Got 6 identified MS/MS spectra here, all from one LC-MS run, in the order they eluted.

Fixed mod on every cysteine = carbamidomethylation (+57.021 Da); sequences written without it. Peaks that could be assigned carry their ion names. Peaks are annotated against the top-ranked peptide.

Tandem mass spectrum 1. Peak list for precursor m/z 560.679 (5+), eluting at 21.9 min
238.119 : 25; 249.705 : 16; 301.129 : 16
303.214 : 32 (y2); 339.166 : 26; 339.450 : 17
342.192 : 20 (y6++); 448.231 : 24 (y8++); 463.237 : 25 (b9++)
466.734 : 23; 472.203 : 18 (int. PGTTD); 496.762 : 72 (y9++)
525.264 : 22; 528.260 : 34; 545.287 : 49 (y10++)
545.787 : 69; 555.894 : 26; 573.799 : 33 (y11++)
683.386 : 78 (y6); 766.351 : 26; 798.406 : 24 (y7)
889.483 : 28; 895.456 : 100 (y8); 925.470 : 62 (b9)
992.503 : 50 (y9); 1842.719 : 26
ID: KHVTTAEGTPGTTDQEGPPPDGPPEKR
P(correct): 0.90
Elemental formula: C118H187N35O44
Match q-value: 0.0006

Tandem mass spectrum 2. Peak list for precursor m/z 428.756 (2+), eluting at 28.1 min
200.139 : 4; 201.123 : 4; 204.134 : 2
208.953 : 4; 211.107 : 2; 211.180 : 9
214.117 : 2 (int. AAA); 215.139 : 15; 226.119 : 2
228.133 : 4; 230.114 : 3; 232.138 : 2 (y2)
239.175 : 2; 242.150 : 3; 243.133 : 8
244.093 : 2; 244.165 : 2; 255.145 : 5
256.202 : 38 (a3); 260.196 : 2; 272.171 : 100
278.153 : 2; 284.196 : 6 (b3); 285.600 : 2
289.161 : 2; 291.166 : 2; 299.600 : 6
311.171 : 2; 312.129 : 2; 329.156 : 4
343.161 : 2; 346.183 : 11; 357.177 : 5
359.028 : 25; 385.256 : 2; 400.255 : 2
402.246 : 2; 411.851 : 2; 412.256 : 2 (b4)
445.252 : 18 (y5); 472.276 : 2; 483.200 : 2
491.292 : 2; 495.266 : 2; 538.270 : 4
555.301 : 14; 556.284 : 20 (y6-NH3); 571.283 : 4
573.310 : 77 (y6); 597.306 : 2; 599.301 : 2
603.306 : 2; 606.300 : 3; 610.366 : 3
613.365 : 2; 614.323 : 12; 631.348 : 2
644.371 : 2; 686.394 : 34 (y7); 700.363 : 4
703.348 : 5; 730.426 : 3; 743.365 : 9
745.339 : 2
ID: GILQAAAGR
P(correct): 0.95
Elemental formula: C36H65N13O11
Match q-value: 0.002

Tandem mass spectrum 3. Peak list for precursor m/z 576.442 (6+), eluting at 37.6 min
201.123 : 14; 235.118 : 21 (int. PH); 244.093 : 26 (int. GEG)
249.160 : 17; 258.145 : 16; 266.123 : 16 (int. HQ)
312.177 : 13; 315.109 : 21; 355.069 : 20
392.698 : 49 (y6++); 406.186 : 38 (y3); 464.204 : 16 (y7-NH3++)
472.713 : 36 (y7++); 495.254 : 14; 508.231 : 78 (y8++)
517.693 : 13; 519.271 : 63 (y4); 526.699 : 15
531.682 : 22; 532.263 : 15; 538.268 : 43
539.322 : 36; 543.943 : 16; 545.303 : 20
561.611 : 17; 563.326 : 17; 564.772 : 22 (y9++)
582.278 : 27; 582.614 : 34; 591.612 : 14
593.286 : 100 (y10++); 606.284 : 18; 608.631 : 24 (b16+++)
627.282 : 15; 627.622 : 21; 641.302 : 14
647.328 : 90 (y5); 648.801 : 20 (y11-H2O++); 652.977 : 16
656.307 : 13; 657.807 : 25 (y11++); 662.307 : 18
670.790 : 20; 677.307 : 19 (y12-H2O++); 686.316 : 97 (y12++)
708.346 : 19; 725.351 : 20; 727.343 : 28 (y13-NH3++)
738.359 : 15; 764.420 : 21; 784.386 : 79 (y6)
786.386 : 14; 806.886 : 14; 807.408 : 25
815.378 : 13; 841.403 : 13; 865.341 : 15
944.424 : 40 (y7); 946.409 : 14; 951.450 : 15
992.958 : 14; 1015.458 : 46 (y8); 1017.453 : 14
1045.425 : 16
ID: NPHQALLHTANRPEDECVGEGLACHQLCAR
P(correct): 0.90
Elemental formula: C141H225N49O47S3
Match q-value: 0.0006

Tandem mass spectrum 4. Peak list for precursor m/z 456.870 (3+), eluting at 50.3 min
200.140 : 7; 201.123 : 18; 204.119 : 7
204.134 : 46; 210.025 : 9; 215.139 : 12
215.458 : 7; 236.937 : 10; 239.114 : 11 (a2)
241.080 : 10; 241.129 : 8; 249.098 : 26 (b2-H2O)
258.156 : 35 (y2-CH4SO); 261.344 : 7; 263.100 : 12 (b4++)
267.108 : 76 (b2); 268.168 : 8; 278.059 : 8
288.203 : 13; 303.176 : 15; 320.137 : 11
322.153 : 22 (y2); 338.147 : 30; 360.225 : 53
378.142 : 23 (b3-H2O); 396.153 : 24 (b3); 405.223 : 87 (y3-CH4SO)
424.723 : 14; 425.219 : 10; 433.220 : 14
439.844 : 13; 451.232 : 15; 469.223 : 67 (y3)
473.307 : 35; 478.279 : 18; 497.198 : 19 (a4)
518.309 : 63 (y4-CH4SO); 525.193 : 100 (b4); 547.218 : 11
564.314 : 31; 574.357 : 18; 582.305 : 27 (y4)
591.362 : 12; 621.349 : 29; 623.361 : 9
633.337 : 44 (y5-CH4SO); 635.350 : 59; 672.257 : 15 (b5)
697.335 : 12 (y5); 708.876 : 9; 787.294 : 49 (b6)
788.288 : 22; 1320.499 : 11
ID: HEEEFDLFM[+15.9949]R
P(correct): 0.99
Elemental formula: C60H85N15O20S
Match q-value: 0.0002

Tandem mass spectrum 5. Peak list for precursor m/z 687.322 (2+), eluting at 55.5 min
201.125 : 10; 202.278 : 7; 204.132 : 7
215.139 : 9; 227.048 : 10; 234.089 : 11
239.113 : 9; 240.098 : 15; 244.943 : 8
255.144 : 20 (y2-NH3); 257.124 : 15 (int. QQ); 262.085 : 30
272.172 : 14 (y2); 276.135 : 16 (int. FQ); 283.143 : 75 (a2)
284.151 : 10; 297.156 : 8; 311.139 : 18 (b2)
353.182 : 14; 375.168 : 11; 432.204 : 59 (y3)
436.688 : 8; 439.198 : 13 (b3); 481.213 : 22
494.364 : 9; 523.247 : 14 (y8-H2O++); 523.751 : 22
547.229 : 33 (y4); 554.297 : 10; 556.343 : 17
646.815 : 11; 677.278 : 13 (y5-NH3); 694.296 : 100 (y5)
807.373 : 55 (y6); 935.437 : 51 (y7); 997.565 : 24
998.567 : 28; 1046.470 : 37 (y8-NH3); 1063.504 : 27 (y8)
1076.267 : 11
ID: YFQQIFDCPR
P(correct): 0.99
Elemental formula: C63H88N16O17S
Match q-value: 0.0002

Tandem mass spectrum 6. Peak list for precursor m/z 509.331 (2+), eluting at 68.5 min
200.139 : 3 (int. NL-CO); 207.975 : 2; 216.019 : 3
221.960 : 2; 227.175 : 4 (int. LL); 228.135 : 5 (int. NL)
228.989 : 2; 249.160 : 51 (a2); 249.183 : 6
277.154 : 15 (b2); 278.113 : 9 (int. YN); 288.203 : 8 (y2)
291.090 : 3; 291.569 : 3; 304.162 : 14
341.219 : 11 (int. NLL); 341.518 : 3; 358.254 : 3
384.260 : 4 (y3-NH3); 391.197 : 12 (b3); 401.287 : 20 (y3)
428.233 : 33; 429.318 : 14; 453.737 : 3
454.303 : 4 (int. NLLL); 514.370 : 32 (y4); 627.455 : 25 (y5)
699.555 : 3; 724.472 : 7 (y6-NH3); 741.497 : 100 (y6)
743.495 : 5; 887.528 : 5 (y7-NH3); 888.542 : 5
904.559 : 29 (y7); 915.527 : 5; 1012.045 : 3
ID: LYNLLLLR
P(correct): 0.99
Elemental formula: C49H84N12O11
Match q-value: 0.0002

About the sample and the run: In terms of species, the sample is from Homo sapiens. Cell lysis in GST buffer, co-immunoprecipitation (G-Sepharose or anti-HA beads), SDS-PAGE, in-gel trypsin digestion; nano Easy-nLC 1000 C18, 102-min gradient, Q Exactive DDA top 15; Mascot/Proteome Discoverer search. Sample details: strain: HEK293T; material: cells; genotype: HER2 overexpression. Protein cleavage by trypsin. Mass spectrometer Q Exactive, fragmentation HCD.